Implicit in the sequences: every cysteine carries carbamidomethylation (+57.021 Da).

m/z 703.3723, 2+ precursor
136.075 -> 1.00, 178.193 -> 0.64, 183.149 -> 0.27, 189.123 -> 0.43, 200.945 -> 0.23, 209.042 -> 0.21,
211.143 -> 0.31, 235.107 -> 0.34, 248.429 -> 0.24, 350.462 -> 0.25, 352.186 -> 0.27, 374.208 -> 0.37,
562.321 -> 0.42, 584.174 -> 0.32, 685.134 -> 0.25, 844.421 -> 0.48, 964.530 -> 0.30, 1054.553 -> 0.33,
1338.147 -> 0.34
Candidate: SMLDQLGVPLYAV - fairly confident
Modified residues: none | Calculated monoisotopic mass: 1404.7323 Da | Mass error: -1.6 ppm | Intensity explained: 60% | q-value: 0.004 | Source protein: Peroxiredoxin-like 2A (PRXL2A, Q9BRX8) | Species: Homo sapiens | Order taken from the database: S1-V8, P9-L10, A12-V13
Fragment ions:
ion	m/z
y2	189.123
y3	352.186
y5	562.321
b8	844.421
b10	1054.553
int. PL-CO	183.149
int. PL	211.143
int. YA	235.107
int. PLY	374.208
immonium Y	136.075

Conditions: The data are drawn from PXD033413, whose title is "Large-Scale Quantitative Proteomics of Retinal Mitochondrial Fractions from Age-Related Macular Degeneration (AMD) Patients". The material is from Homo sapiens. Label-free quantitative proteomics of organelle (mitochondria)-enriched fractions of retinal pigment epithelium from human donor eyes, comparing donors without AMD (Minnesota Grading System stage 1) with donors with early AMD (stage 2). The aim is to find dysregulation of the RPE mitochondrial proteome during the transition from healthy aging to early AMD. Recorded for this sample: material: retinal pigment epithelium, organelle-enriched fraction; clinical group: no AMD (Minnesota Grading System stage 1). Proteins were digested with trypsin. Tandem mass spectra were obtained on Orbitrap Fusion Lumos.